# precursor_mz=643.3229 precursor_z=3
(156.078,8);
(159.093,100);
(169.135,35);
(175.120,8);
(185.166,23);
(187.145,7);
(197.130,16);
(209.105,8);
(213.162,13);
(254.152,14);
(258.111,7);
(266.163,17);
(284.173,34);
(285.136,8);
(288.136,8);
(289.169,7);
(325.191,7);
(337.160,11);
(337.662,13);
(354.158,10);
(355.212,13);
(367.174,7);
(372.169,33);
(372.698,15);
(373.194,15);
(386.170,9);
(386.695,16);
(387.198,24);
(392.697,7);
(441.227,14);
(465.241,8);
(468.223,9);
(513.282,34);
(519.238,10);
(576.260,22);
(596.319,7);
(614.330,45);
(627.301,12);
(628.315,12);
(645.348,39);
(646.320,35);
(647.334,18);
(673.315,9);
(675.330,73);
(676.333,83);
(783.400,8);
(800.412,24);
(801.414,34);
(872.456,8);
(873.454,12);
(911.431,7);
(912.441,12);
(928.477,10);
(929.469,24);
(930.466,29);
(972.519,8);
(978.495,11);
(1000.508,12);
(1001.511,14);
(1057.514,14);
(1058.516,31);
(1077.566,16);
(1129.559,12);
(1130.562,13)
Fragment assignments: 159.093 imm W, 675.330 b6, 614.330 y6, 513.282 y5, 284.173 y2, 372.169 b3, 800.412 y7, 576.260 b5, 647.334 a6, 266.163 y2-H2O, 386.695 b7++, 1057.514 y10, 441.227 internal HFGV, 254.152 internal GVP, 355.212 y3, 354.158 b3-H2O, 519.238 b4, 928.477 b9, 325.191 internal PVGA, 367.174 internal GTAH, 258.111 internal GAE, 596.319 y6-H2O
Possible identities:
- AYHFGVPVGAEWTGTAHK: high
Monoisotopic mass: 1926.9377 Da
Mass error: +4.8 ppm
Backbone bonds with an ion: 12 of 17
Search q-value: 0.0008
Measured neutral mass: 1926.947 Da

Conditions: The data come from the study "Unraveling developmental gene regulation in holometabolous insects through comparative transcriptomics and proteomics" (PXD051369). Origin (species): Bombyx mori. Sample details: material: whole animal; time: egg, freshly laid (white); stage: egg. Proteins were cut into peptides with trypsin. Measured on Orbitrap Exploris 480 (HCD).